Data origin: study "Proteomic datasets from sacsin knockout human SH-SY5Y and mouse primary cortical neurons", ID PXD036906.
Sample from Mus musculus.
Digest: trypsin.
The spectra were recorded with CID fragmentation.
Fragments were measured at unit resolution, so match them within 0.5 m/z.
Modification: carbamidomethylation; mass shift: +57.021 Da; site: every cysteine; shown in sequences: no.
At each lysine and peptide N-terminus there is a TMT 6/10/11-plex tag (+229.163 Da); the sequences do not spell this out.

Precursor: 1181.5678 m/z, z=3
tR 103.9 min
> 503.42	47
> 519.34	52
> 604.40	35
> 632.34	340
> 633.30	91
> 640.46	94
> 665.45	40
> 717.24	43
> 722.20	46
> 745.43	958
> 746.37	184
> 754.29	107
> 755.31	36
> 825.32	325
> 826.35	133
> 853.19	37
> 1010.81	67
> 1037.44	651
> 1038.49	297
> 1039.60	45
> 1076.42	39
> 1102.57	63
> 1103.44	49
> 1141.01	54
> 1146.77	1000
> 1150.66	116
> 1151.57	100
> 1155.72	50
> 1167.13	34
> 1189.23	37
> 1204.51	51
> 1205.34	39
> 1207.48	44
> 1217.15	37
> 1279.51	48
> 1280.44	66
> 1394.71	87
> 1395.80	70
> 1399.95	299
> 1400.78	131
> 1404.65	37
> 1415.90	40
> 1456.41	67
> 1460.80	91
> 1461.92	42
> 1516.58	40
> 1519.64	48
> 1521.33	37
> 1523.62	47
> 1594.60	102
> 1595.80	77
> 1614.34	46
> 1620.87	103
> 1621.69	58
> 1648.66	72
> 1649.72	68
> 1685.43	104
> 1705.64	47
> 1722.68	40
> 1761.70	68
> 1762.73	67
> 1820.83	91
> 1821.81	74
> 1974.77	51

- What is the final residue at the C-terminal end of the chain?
  R, arginine.

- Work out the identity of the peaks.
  [(503.42, "b3"), (519.34, "y9²⁺"), (632.34, "b4"), (633.30, "b4 13C"), (640.46, "y11²⁺"), (745.43, "b5"), (746.37, "b5 13C"), (754.29, "y6"), (755.31, "y6 13C"), (825.32, "y7"), (826.35, "y7 13C"), (1010.81, "b17²⁺"), (1037.44, "y9"), (1038.49, "y9 13C"), (1102.57, "b8"), (1103.44, "b8 13C"), (1150.66, "y10"), (1151.57, "y10 13C"), (1279.51, "y11"), (1394.71, "y12"), (1395.80, "y12 13C"), (1399.95, "y25²⁺"), (1456.41, "y26²⁺"), (1460.80, "b12"), (1461.92, "b12 13C"), (1523.62, "y13"), (1594.60, "y14"), (1595.80, "y14 13C"), (1620.87, "b13 or b28²⁺"), (1722.68, "y15"), (1820.83, "b15"), (1821.81, "b15 13C")]

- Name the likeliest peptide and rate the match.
  SSVELPPYSGTLCSIQAEDELPDAGQEHQR
ID confidence: confident

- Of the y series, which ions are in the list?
  y6, y7, y9, y10, y11, y12, y13, y14, y15, y25 and y26.

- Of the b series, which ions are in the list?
  b3, b4, b5, b8, b12, b15 and b17.